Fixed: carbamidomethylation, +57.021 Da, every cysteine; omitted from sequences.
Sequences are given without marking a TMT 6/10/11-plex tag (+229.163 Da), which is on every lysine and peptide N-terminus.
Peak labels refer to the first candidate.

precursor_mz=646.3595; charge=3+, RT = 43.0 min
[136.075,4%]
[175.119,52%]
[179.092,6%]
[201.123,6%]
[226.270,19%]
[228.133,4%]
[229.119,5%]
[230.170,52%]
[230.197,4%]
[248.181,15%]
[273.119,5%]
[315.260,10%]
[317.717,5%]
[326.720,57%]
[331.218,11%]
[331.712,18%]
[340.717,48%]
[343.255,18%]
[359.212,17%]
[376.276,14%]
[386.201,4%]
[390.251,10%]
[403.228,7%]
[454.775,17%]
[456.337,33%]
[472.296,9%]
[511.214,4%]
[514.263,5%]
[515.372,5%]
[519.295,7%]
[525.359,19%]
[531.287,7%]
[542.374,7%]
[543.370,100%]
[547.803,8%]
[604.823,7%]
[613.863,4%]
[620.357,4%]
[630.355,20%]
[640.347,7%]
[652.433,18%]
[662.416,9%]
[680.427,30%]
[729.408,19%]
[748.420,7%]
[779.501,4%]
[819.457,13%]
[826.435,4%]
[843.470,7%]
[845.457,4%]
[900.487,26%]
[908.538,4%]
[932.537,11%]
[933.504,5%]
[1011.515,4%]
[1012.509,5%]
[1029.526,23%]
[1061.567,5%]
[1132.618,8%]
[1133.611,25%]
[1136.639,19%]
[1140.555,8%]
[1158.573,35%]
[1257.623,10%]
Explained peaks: 175.119 -> y1 | 201.123 -> int(LS) | 228.133 -> int(VQ) | 229.119 -> int(VE) | 230.170 -> tag ion | 273.119 -> y2-17 | 315.260 -> a1 | 331.712 -> b4-18^2 | 340.717 -> b4^2 | 343.255 -> b1 | 386.201 -> y3-17 | 390.251 -> b5^2 | 403.228 -> y3 | 454.775 -> b6^2 | 456.337 -> b2 | 514.263 -> y4-17 | 515.372 -> a3 | 519.295 -> b7^2 | 525.359 -> b3-18 | 531.287 -> y4 | 543.370 -> b3 | 547.803 -> b8^2 | 604.823 -> b9^2 | 630.355 -> y5 | 652.433 -> a4 | 662.416 -> b4-18 | 680.427 -> b4 | 779.501 -> b5 | 826.435 -> y7-17 | 843.470 -> y7 | 900.487 -> y8 | 908.538 -> b6 | 1011.515 -> y9-18 | 1012.509 -> y9-17 | 1029.526 -> y9 | 1140.555 -> y10-18 | 1158.573 -> y10
Peptide matches:
1. ILSHVEEGNVVQLDR (high, 99%)
Modified residues: only the fixed ones; Molecular formula: C81[13C]4H142N23[15N]O27; Monoisotopic mass: 1936.0581 Da; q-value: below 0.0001; Source protein: Diacylglycerol kinase zeta (DGKZ, Q13574); Protein's organism: Homo sapiens; Order not shown by the fragments: L13-D14

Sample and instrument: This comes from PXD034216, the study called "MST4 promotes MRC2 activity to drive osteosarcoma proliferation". Sample species: Homo sapiens. Recorded for this sample: strain: SaOS-2; material: osteosarcoma cells; tmt mix: MST4 overexpression and empty vector control, three replicates each. The peptides come from proteins digested with trypsin. Acquisition: HCD on Orbitrap Fusion.